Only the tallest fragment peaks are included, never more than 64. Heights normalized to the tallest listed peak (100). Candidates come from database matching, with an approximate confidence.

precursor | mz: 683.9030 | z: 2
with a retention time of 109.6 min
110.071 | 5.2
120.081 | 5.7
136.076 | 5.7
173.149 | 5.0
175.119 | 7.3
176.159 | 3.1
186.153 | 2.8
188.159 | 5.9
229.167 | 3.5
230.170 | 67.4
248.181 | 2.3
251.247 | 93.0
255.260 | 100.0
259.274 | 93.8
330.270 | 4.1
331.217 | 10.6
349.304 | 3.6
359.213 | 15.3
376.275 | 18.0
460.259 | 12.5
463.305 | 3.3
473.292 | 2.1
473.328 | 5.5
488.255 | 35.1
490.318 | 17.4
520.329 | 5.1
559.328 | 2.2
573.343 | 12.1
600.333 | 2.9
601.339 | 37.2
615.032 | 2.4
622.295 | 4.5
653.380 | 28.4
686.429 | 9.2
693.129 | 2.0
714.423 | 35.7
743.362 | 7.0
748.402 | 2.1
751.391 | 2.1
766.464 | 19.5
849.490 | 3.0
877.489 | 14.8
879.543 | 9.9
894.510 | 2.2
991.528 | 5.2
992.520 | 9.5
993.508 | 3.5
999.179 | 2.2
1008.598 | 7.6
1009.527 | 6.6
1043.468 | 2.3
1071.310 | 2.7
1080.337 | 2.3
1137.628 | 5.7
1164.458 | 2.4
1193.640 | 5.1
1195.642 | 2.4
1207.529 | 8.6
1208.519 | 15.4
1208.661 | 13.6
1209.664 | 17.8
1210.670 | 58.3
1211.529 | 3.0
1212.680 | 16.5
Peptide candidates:
#1 (+229.16)-EELLYNK(+229.16) | 95%
Mods: a TMT 6/10/11-plex tag on the N-terminus and a TMT 6/10/11-plex tag on K7
Elemental formula: C57[13C]8H105N11[15N]2O18
Monoisotopic mass: 1365.7910 Da
Mass error: +0.4 ppm
Backbone bonds with an ion: 6 of 6
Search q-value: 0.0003
Neutral mass: 1365.791 Da
Residues the ladder does not order: none
Peak labels: 376.275 (y1) | 490.318 (y2) | 653.380 (y3) | 766.464 (y4) | 879.543 (y5) | 1008.598 (y6) | 359.213 (b1) | 488.255 (b2) | 601.339 (b3) | 714.423 (b4) | 877.489 (b5) | 991.528 (b6) | 473.292 (y2-NH3) | 331.217 (a1) | 460.259 (a2) | 573.343 (a3) | 686.429 (a4) | 849.490 (a5) | 136.076 (Imm-Y) | 230.170 (whole tag)

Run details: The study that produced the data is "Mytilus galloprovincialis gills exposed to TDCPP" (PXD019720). Species sampled: Mytilus galloprovincialis. The sample: run type: fraction series; material: gills; mixed conditions: control, solvent control (acetone) and TDCPP 10 µg/L at 7 and 28 days; extract: high pH reversed-phase peptide fraction; fraction: fraction 4. Digestion of the proteins employed trypsin. The instrument used was LTQ Orbitrap Elite.